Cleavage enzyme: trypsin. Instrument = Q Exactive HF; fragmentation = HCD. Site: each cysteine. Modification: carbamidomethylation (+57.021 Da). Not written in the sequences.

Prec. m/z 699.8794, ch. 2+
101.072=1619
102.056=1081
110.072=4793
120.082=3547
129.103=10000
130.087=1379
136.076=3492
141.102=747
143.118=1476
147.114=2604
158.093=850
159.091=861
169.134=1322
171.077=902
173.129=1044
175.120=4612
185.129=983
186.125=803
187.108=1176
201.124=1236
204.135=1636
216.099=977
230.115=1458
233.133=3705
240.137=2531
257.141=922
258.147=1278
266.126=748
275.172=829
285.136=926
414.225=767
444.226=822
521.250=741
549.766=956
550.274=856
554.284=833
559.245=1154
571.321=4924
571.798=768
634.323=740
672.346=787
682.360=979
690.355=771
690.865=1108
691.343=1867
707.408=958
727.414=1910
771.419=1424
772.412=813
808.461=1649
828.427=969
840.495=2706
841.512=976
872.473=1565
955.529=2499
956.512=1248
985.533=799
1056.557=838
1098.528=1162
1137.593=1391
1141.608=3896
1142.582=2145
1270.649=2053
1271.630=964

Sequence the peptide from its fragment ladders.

The precursor ion (m/z 699.8794, charge 2+) has a neutral mass of 1397.744 Da.

From a start of water plus a proton (19.018), the y ions read from the C-terminal end:
y1 175.120: +156.102 = R
y? 571.321: +396.201 = an open gap
y? 727.414: +156.093 = a gap that could be R, or G + V
y? 840.495: +113.081 = L/I
y? 955.529: +115.034 = D
y? 1141.608: +186.079 = W
y? 1270.649: +129.041 = E
Gap between the last y ion and the whole peptide (MH+): 128.10 = K

Reading from the N-terminal end, the b series starts at a proton (1.007):
b2 258.147: +257.140 = a gap that could be E + K, or R + T
b3 444.226: +186.079 = W
b4 559.245: +115.019 = D
b5 672.346: +113.101 = L/I
b? 828.427: +156.081 = a gap that could be G + V

These steps get as far as KEWDL(156.081 Da)(396.201 Da)R, leaving the gaps open. Each L may be isoleucine.

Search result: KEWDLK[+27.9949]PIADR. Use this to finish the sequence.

156.081: K[+27.9949], 156.090 by calculation
396.201: PIAD, 396.201 by calculation
Calculated mass 1397.730 Da; observed 1397.744 Da.

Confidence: highly likely, 90%
Interpreted peaks: immonium E = 102.056 | y1-NH3 = 158.093 | immonium W = 159.091 | y1 = 175.120 | b2-H2O = 240.137 | b2 = 258.147 | b3 = 444.226 | b4 = 559.245 | y5 = 571.321 | b5 = 672.346 | p-H2O^2 = 690.865 | y6 = 727.414 | b6 = 828.427 | y7 = 840.495 | y8 = 955.529 | y9 = 1141.608 | y10 = 1270.649